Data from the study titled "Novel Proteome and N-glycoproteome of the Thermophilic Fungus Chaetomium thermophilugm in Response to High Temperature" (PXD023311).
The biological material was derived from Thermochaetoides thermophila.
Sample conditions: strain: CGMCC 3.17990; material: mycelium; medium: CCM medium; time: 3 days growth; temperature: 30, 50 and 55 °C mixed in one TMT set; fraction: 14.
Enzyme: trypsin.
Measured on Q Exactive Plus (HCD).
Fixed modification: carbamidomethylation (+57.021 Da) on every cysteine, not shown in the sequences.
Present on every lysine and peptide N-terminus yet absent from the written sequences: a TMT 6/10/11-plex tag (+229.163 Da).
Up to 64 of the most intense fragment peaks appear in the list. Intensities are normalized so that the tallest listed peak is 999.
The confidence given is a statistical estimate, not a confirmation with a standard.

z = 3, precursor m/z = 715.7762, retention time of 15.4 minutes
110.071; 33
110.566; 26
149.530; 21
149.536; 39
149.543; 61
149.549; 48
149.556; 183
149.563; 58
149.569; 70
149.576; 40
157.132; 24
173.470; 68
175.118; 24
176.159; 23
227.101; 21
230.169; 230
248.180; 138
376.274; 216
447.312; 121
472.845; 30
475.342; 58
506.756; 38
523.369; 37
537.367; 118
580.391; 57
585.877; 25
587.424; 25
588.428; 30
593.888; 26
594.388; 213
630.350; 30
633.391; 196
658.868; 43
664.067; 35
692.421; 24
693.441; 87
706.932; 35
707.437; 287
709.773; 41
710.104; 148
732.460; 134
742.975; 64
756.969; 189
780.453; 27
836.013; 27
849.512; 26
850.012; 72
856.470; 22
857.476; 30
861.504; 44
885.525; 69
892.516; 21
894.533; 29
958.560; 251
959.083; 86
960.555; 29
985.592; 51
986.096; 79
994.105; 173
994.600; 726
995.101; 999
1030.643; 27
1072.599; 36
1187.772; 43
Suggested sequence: KKENPEVWAK [99%]
Modified residues: only the fixed ones | Formula: C88[13C]16H169N19[15N]4O24 | Precursor error: -2.9 ppm | Explained intensity: 40% | Cleavages seen: 9 of 9 | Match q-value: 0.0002 | Source protein: Zinc finger domain-containing protein (CTHT_0005220, G0RY32) | Protein positions: 147-156 | Species: Chaetomium thermophilum | Neutral mass: 2144.307 Da
Annotated peaks: 230.169: intact tag; 376.274: y1; 447.312: y2; 472.845: b2^2; 537.367: b3^2; 585.877: b4-NH3^2; 587.424: b1; 594.388: b4^2; 633.391: y3; 707.437: b6^2; 709.773: precursor-H2O^3; 710.104: precursor-NH3^3; 732.460: y4; 756.969: b7^2; 850.012: b8^2; 861.504: y5; 885.525: b9^2; 958.560: y6; 1072.599: y7; 1187.772: b4